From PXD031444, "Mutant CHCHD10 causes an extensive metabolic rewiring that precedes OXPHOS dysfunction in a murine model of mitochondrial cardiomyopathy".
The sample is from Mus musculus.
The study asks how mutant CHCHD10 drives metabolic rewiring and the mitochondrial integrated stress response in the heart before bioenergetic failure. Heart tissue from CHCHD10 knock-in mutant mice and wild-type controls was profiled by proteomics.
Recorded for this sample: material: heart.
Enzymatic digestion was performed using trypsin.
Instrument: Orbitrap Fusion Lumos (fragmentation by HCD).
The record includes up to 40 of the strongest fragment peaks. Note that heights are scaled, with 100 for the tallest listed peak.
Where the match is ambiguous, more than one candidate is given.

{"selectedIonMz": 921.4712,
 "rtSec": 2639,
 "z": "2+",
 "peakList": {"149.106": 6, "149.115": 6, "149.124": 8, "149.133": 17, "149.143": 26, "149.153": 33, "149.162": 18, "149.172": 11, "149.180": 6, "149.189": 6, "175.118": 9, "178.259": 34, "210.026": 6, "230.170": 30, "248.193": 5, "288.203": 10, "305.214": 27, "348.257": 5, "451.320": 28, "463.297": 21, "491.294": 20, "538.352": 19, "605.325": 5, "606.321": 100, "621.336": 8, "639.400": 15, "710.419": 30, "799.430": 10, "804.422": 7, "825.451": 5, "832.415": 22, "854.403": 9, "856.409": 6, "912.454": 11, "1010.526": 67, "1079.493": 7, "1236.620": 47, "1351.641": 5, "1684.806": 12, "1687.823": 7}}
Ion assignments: 451.320 y1 +K[TMTpro] | 538.352 y2 +S | 639.400 y3 +T | 799.430 y4 +C[Carbamidomethyl] | 1010.526 y6 +PN | 1236.620 y8 +PE | 1351.641 y9 +D | 491.294 b1 +[TMTpro]-W | 606.321 b2 +D | 832.415 b4 +PE | 463.297 a1 | 804.422 a4 | 305.214 intact tag
Suggested sequence: [TMTpro]-WDPEPNC[Carbamidomethyl]TSK[TMTpro] (high, 99%)
Theoretical neutral mass: 1840.9275 Da | Mass error: +0.2 ppm | Explained intensity: 54% | Taxon: Mus musculus | Observed mass: 1840.928 Da